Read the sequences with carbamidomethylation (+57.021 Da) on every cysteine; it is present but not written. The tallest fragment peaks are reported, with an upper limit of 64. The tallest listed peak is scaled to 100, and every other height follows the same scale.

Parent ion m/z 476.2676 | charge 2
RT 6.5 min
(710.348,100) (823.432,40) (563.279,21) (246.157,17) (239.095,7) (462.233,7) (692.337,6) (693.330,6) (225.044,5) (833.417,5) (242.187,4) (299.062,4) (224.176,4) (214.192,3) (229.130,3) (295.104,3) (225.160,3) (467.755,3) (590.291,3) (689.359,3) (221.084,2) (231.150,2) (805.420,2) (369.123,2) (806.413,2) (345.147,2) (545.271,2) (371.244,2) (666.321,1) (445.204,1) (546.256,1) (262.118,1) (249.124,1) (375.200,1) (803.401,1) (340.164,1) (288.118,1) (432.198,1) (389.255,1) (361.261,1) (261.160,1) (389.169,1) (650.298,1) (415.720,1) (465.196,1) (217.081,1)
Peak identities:
- y6, 710.348
- y7, 823.432
- y5, 563.279
- y2, 246.157
- y4, 462.233
- y6-H2O, 692.337
- b2, 242.187
- b2-H2O, 224.176
- a2, 214.192
- y2-NH3, 229.130
- b2-NH3, 225.160
- parent-NH3^2, 467.755
- y7-H2O, 805.420
- y7-NH3, 806.413
- y5-H2O, 545.271
- b3-H2O, 371.244
- y4-NH3, 445.204
- y5-NH3, 546.256
- int. FT, 249.124
- y3, 375.200
- int. SEA, 288.118
- b3, 389.255
- a3, 361.261
- int. IF, 261.160
- int. TSEA, 389.169
- int. FTSE, 465.196
- int. SE, 217.081
Possible peptides:
1. KIFTSEAR - 0.99
Monoisotopic mass: 950.5185 Da; Precursor error: +2.2 ppm; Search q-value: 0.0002

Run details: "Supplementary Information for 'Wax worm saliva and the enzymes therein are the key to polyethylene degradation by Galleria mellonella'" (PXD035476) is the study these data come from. Sample origin: Galleria mellonella. Conditions of this sample: material: saliva; time: larva; medium: beeswax. Enzymatic digestion was performed using trypsin. The measurements were made on Q Exactive HF.